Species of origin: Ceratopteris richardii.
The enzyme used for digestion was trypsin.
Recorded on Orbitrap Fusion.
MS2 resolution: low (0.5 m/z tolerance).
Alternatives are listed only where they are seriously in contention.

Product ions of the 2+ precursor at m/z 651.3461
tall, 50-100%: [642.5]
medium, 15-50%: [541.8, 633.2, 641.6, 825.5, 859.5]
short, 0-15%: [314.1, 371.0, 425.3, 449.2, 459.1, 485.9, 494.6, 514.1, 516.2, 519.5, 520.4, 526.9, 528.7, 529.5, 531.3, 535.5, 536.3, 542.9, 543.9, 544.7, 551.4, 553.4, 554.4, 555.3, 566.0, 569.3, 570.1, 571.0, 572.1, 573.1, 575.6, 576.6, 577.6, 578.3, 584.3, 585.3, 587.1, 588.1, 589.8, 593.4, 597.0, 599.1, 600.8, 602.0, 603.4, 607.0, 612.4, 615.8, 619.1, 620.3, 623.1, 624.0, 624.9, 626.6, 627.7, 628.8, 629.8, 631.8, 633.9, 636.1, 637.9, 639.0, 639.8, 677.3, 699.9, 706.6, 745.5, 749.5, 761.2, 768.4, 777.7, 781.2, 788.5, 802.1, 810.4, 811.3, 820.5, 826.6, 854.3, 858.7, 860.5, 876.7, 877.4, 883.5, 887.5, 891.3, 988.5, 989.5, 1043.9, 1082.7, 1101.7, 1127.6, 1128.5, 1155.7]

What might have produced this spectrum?
EAIYGLTELHR
Confidence: 0.99
Alternative assignments: none found

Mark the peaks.
m/z 314.1: b3
m/z 425.3: y3
m/z 449.2: a4
m/z 459.1: b4-H2O
m/z 516.2: b5-H2O
m/z 551.4: y9++
m/z 554.4: y4
m/z 642.5: p-H2O++
m/z 768.4: y6
m/z 825.5: y7
m/z 826.6: y7 isotope
m/z 859.5: b8-H2O
m/z 860.5: b8-H2O isotope
m/z 988.5: y8
m/z 1127.6: b10
m/z 1128.5: b10 isotope

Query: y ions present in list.
y3, y4, y6, y7, y8 and y9.